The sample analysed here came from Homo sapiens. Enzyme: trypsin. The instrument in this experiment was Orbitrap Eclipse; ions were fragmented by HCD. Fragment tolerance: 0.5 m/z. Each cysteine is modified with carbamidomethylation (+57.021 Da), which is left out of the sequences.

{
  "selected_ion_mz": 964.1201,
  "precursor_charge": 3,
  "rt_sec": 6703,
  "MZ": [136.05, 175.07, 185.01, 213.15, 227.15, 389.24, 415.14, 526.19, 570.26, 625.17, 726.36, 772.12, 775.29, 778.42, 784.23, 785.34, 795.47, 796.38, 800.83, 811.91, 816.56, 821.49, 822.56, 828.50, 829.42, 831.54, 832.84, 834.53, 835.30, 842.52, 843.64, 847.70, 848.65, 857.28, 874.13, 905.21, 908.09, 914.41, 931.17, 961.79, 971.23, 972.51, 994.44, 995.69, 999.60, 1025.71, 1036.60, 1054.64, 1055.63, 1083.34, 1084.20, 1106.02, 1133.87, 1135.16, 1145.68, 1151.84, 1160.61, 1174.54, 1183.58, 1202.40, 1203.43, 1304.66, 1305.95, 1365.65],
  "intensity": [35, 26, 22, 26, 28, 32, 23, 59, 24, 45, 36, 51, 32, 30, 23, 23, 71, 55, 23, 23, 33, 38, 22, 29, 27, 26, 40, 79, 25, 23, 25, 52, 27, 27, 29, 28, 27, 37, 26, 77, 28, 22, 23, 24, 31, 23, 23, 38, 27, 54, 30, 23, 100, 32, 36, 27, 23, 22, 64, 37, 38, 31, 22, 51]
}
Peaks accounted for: imm Y = 136.05, y1+ = 175.07, a2+ = 185.01, b2+ = 213.15, b5+ = 526.19, b6+ = 625.17, b7+ = 726.36, y14++ = 775.29, y7+ = 834.53, y16++ = 847.70, y17++ = 905.21, b18-H2O++ = 908.09, y18++ = 961.79, y19++ = 1054.64, y20++ = 1083.34, y21++ = 1133.87, y10+ = 1145.68, y11+ = 1202.40, y12+ = 1365.65
Call: DPANQVTGWLDGSAIYGSSHSWSDALR, probability 99%
Mods: none
Monoisotopic mass: 2889.3318 Da
Precursor mass error: +2.3 ppm
Explained intensity: 39%
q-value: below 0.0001
Protein's organism: Homo sapiens